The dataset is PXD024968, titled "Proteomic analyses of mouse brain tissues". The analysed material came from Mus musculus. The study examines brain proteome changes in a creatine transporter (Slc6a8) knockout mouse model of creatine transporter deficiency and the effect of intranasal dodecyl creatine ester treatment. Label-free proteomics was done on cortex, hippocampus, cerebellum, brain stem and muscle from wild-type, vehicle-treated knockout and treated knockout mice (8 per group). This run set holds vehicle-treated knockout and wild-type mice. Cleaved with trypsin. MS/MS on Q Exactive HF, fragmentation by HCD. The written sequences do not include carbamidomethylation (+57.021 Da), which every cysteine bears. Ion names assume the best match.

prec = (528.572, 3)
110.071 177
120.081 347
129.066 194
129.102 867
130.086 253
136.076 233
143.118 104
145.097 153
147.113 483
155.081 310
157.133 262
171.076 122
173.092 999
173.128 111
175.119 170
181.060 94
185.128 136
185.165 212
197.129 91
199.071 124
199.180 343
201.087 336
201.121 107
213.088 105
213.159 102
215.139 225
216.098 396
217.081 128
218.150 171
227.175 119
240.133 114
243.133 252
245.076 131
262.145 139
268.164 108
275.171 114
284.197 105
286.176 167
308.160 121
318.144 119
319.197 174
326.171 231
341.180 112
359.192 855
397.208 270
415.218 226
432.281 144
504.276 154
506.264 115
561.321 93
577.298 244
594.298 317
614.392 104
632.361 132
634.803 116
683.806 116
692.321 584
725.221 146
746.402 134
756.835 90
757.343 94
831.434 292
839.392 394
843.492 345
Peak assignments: y_1 +K at 147.113, y_2 +A at 218.150, y_3 +T at 319.197, y_4 +L at 432.281, y_5 +E at 561.321, y_6 +A at 632.361, y_7 +N at 746.402, y_11++ at 634.803, y_12++ +D at 692.321, y_13++ +E at 756.835, b_2 +AE at 201.087, b_6 at 725.221, y_1-H2O at 129.102, y_1-NH3 at 130.086, y_2-NH3 at 201.121, y_12-NH3++ at 683.806, a_2 at 173.092, internal LTA-H2O at 268.164, internal LTA at 286.176, internal AELT at 415.218, y_13++ 13C at 757.343
Candidates, best first:
  AEDEEEINAELTAK + a sodium ion in place of a proton (+21.982 Da) (site open), 0.90
Observed mass: 1582.694 Da